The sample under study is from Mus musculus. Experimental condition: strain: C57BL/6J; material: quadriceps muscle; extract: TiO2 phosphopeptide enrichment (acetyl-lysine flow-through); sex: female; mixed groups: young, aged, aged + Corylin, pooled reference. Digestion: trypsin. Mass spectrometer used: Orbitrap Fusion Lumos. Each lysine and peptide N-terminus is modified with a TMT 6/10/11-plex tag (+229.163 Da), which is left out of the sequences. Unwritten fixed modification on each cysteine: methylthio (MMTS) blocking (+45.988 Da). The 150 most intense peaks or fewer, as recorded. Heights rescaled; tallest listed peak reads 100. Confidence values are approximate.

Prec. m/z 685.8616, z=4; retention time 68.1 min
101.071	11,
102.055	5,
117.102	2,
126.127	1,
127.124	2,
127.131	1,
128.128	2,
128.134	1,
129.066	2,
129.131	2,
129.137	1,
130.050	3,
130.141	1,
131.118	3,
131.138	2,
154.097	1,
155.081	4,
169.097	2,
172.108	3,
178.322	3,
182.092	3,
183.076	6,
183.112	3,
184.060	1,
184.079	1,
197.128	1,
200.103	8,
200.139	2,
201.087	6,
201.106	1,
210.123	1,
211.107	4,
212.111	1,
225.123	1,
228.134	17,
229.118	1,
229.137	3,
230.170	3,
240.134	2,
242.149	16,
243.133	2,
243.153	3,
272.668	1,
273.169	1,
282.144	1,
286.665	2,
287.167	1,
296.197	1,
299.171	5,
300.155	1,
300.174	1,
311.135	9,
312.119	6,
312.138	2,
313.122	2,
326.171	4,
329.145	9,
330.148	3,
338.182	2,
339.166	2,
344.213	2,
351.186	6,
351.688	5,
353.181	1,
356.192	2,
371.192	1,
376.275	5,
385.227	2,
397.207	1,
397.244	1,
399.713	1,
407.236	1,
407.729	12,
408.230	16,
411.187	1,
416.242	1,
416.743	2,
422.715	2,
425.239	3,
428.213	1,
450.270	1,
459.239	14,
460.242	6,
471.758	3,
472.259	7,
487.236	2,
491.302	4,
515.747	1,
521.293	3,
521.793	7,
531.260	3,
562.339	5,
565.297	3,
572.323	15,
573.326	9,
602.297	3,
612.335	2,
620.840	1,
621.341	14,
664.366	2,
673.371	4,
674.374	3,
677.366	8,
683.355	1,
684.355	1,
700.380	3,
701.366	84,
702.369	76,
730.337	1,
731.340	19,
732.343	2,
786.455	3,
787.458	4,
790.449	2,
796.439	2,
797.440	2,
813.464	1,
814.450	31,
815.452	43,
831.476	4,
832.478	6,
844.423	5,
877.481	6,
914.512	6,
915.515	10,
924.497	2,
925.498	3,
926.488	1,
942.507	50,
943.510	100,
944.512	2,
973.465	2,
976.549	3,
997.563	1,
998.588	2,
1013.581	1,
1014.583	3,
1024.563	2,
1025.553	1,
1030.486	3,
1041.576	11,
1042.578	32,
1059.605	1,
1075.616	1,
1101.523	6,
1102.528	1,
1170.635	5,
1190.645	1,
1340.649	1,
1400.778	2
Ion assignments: 376.275 y1, 491.302 y2, 562.339 y3, 677.366 y4, 790.449 y5, 877.481 y6, 976.549 y7, 1075.616 y8, 1190.645 y9, 1400.778 y11, 531.260 b3, 602.297 b4, 731.340 b5, 844.423 b6, 973.465 b7, 1030.486 b8, 1101.523 b9, 1340.649 b12, 102.055 immonium E, 230.170 cleaved tag, 126.127 tag reporter, 127.124 tag reporter, 127.131 tag reporter, 128.128 tag reporter, 128.134 tag reporter, 129.131 tag reporter, 129.137 tag reporter, 130.141 tag reporter, 131.138 tag reporter, 732.343 b5 iso1, 1102.528 b9 iso1
Plausible peptides:
1. DADAEIEGAPAAPLDVVSLDAN(+0.98)K [0.90]
Error: -1.7 ppm